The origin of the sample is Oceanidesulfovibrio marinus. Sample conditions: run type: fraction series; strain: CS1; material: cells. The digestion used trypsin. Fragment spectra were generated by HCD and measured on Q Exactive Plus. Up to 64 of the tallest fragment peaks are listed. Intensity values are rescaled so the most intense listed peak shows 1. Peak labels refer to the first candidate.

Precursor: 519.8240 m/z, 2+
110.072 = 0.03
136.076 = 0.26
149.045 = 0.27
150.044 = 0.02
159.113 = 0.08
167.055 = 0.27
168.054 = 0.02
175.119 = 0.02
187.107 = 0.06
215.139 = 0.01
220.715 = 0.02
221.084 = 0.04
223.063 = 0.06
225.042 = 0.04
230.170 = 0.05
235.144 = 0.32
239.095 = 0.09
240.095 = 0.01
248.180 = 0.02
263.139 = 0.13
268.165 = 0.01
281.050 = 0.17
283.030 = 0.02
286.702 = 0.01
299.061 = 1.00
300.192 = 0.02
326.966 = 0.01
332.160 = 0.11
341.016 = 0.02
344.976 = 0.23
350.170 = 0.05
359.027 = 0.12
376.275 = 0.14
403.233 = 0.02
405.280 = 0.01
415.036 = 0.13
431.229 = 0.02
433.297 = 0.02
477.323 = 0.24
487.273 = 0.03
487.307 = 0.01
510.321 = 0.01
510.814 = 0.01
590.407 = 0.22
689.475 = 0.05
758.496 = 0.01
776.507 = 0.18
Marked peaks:
m/z 235.144: a2+
m/z 136.076: imm. Y
m/z 477.323: y2+
m/z 590.407: y3+
m/z 776.507: y5+
m/z 376.275: y1+
m/z 263.139: b2+
m/z 332.160: b3-H2O+
m/z 230.170: cleaved tag
m/z 350.170: b3+
m/z 689.475: y4+
m/z 431.229: b4-H2O+
m/z 300.192: internal-SVL
m/z 510.814: precursor-H2O++
m/z 758.496: y5-H2O+
Putative peptide: YVSVLTK(+229.16), probability 99%
PTMs: a TMT 6/10/11-plex tag on K7
Molecular formula: C46[13C]4H84N9[15N]O13
Theoretical neutral mass: 1037.6324 Da
Precursor error: +1.0 ppm
Explained intensity: 39%
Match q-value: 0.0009
Precursor neutral mass: 1037.633 Da